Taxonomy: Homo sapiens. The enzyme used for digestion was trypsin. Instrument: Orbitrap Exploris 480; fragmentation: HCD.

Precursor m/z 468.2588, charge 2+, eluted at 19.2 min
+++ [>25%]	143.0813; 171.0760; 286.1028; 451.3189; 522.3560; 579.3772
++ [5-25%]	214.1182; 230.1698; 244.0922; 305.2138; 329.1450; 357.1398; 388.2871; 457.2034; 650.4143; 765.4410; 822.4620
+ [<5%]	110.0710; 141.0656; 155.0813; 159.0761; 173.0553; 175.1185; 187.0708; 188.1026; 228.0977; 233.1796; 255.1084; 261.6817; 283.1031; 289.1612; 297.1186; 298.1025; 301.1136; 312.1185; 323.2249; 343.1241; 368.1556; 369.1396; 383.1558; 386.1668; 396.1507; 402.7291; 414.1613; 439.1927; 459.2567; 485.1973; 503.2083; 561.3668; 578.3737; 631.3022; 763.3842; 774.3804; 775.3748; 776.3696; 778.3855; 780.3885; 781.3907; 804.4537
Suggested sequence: DGSPGAK(+304.21)
P(correct): 80%
Explained peaks:
y3: 579.3772
y1: 451.3189
y2: 522.3560
b4: 357.1398
a4: 329.1450
a6: 457.2034
whole tag: 305.2138
b5: 414.1613
b5-H2O: 396.1507
b6: 485.1973
precursor-H2O 2+: 459.2567
a5: 386.1668
b2: 173.0553
y3-H2O: 561.3668